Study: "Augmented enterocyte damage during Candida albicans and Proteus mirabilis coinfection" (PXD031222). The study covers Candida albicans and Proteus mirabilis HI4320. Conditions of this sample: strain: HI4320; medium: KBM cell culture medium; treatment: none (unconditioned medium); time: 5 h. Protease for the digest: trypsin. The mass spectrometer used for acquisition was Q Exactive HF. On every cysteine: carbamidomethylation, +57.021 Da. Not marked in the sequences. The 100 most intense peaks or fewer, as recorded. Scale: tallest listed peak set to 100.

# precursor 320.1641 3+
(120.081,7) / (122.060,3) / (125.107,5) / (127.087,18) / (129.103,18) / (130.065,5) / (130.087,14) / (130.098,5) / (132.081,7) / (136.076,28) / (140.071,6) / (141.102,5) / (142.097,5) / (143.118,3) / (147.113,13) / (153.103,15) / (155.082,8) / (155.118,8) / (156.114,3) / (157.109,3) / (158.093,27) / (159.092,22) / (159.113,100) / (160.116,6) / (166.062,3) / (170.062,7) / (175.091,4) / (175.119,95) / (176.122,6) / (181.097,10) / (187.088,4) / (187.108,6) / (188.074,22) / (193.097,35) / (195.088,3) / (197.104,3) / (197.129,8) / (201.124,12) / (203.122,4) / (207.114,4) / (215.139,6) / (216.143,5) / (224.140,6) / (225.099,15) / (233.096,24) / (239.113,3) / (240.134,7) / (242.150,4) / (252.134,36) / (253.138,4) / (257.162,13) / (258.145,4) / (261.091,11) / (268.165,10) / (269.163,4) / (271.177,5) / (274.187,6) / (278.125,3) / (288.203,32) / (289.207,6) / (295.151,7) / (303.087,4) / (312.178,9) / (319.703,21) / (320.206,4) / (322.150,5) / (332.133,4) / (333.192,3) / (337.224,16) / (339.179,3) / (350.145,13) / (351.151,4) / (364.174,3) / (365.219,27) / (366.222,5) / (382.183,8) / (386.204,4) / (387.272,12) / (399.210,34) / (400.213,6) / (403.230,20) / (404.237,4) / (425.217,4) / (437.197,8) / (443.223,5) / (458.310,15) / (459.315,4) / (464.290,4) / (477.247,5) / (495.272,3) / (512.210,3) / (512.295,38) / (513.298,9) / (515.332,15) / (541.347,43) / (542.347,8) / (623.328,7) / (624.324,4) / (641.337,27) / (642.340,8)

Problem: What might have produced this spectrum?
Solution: SVMEISHR, 0.99

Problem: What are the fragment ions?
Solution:
  175.119 y1
  312.178 y2
  399.210 y3
  512.295 y4
  641.337 y5
  187.108 b2
  157.109 y1-H2O
  158.093 y1-NH3
  295.151 y2-NH3
  382.183 y3-NH3
  495.272 y4-NH3
  623.328 y5-H2O
  159.113 a2
  160.116 a2 isotope
  176.122 y1 isotope
  400.213 y3 isotope
  513.298 y4 isotope
  642.340 y5 isotope

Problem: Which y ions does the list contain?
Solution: y1, y2, y3, y4 and y5.

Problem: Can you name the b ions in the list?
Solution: b2.